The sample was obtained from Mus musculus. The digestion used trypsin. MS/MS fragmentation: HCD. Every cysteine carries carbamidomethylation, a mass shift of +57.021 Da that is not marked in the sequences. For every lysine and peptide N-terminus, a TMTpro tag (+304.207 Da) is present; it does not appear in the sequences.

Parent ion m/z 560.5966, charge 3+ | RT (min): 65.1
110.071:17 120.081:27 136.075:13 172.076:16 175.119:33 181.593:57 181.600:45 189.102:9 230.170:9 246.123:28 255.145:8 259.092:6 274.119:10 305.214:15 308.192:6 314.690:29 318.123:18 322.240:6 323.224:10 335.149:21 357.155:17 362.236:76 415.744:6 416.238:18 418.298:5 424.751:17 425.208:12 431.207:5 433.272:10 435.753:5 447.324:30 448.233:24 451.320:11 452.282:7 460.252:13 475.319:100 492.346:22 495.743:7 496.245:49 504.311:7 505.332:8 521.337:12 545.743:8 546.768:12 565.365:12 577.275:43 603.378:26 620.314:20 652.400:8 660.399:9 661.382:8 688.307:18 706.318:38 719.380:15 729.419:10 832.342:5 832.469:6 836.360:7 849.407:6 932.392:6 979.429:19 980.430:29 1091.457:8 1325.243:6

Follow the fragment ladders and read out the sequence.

The precursor at m/z 560.5966 with charge 3+ has a neutral mass of 1678.768 Da.

y ladder (C-terminus first), start = water + proton (19.018):
y1 175.119: +156.101 = R
y2 335.149: +160.030 = C(+57.02)
y3 448.233: +113.084 = L/I
y4 577.275: +129.042 = E
y5 706.318: +129.043 = E
The last y ion falls 973.46 short of MH+, which corresponds to residues not identified by this step

Start at 1.007 (a proton) and follow the b series from the N-terminus:
b1 362.236: +361.229 = G with the terminal +304.21
b2 475.319: +113.083 = L/I
b3 603.378: +128.059 = Q
b4 660.399: +57.021 = G

Between the cleavages of b 660.399 and y 706.318, by the precursor mass: 314.07 = residues not identified by this step

What the steps support is GLQG[314.07 Da]EELCR; they leave the rest open. Any L could be I.

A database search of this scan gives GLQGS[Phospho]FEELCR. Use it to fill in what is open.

- S[Phospho]F: calculated 314.067, observed 314.07
Peptide mass: 1678.771 Da (calculated).

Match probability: 99%
Ions assigned: 475.32 [b2], 362.24 [b1], 577.28 [y4], 706.32 [y5], 175.12 [y1], 447.32 [a2], 120.08 [imm. F], 603.38 [b3], 448.23 [y3], 335.15 [y2], 979.43 [y8-H3PO4], 318.12 [y2-NH3], 688.31 [y5-H2O], 305.21 [cleaved tag], 729.42 [b5-H3PO4], 660.40 [b4], 836.36 [y6-NH3], 259.09 [int(EE)], 431.21 [y3-NH3]